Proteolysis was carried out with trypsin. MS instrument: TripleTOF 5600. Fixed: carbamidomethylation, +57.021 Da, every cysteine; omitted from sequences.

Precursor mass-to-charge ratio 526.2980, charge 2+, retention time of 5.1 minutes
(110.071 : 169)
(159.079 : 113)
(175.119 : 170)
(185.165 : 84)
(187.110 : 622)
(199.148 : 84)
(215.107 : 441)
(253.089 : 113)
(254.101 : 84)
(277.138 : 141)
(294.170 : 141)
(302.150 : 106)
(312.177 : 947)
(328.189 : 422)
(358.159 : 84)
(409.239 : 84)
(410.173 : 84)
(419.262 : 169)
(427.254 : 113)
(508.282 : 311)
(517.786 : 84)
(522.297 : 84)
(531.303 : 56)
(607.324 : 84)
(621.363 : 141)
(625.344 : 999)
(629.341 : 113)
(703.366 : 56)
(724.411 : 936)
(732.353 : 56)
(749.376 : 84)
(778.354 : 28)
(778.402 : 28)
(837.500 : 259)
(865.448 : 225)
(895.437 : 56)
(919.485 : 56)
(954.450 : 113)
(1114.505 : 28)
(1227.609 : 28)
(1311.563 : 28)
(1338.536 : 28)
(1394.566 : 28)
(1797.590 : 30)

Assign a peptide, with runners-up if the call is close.
DVLVVVDHR (0.99)

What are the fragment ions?
110.071 (H immonium) | 175.119 (y(1)) | 187.110 (a(2)) | 294.170 (y(2)-H2O) | 312.177 (y(2)) | 328.189 (b(3)) | 409.239 (b(4)-H2O) | 410.173 (y(3)-NH3) | 427.254 (b(4)) | 517.786 (precursor-NH3^2) | 607.324 (y(5)-H2O) | 625.344 (y(5)) | 724.411 (y(6)) | 837.500 (y(7))

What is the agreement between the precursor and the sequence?
The mass error is -0.7 ppm, as the calculated m/z is 526.2984.

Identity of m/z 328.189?
mz=328.189; ion=b(3); description=the first 3 residues (DVL), charge 1+

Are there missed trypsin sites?
There are none.